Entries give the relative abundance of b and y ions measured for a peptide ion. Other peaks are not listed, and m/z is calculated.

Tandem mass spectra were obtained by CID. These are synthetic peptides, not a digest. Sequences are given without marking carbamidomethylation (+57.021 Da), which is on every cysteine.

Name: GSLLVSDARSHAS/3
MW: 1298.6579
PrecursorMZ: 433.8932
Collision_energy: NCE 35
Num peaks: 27
145.061 2 b2
177.087 1 y2
201.093 1 y4(2+)
258.145 6 b3
279.143 1 y5(2+)
314.146 1 y3
314.662 23 y6(2+)
371.229 11 b4
372.175 5 y7(2+)
401.178 1 y4
415.691 17 y8(2+)
450.251 1 b9(2+)
465.225 97 y9(2+)
470.297 5 b5
493.767 1 b10(2+)
521.767 100 y10(2+)
557.279 1 y5
557.329 1 b6
562.296 1 b11(2+)
578.309 37 y11(2+)
621.826 1 y12(2+)
628.316 1 y6
672.356 1 b7
743.343 1 y7
743.393 1 b8
830.375 1 y8
929.444 1 y9

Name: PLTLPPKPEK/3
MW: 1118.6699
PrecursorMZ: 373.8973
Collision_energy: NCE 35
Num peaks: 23
147.113 15 y1
187.108 25 y3(2+)
211.144 26 b2
251.155 1 y4(2+)
276.155 4 y2
299.682 3 y5(2+)
312.192 14 b3
348.208 100 y6(2+)
373.208 1 y3
404.750 16 y7(2+)
422.768 8 b8(2+)
425.276 40 b4
455.274 71 y8(2+)
487.289 25 b9(2+)
501.303 5 y4
511.816 58 y9(2+)
522.329 14 b5
598.356 27 y5
619.381 3 b6
695.409 47 y6
747.476 2 b7
808.493 2 y7
909.540 1 y8

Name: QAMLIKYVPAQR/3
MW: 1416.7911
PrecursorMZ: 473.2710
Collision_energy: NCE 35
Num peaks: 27
152.092 1 y2(2+)
175.119 22 y1
200.103 9 b2
236.137 100 y4(2+)
285.672 7 y5(2+)
303.178 11 y2
331.143 4 b3
367.203 13 y6(2+)
374.215 25 y3
424.739 10 b7(2+)
431.251 24 y7(2+)
444.228 11 b4
471.267 56 y4
487.793 17 y8(2+)
522.799 1 b9(2+)
544.335 17 y9(2+)
557.312 20 b5
558.318 5 b10(2+)
570.336 21 y5
609.855 56 y10(2+)
622.347 1 b11(2+)
645.374 5 y11(2+)
685.407 7 b6
733.399 24 y6
848.470 13 b7
861.494 1 y7
947.538 9 b8